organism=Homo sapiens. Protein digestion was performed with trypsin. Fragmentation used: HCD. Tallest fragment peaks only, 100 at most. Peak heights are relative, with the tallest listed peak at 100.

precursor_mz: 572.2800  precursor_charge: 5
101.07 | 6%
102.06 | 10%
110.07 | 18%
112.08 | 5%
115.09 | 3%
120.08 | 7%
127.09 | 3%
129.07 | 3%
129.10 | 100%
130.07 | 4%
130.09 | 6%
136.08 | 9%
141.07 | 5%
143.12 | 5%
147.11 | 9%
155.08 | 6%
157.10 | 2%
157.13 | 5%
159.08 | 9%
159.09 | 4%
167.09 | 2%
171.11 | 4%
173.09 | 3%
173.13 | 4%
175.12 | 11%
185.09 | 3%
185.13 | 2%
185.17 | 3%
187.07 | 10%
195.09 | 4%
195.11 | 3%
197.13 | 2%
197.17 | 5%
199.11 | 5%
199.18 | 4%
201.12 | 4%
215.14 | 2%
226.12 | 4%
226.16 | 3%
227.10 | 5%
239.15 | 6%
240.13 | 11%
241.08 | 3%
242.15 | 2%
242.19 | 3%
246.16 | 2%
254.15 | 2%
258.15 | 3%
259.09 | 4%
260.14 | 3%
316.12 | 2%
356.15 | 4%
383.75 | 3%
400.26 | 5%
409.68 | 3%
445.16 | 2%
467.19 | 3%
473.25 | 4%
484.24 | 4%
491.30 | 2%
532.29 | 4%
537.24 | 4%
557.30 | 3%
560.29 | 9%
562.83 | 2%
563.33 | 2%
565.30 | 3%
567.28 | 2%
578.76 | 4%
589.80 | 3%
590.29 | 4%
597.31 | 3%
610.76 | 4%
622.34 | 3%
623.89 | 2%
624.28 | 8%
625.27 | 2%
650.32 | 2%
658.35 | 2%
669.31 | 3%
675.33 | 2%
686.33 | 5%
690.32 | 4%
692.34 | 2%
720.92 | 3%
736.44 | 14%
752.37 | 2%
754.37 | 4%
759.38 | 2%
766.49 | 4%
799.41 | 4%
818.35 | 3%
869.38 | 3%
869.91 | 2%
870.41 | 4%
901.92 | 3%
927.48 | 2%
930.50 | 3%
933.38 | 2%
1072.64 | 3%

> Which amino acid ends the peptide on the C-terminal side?
Arginine, written R.

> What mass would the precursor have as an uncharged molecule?
Mass (neutral) 2856.364 Da, computed as (m/z − 1.00728) × 5.

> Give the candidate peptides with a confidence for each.
- KIGEEEIQKPEEKVTWDGHSGSM[+15.9949]AR - 0.99

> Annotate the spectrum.
101.07	imm(Q)
102.06	imm(E)
110.07	imm(H)
159.09	imm(W)
175.12	y1
242.19	b2
246.16	y2
409.68	y8(2+)
467.19	y9(2+)
473.25	y5-CH4SO
537.24	y5
578.76	y11-CH4SO(2+)
610.76	y11(2+)
624.28	y6
669.31	b6-NH3
686.33	b6
799.41	b7
818.35	y8
869.91	y16-CH4SO(2+)
901.92	y16(2+)
927.48	b8
933.38	y9

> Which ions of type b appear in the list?
b2, b6, b7 and b8.

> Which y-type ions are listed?
y1, y2, y5, y6, y8, y9, y11 and y16.

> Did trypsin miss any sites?
2; cleavage was missed after K1 and K13.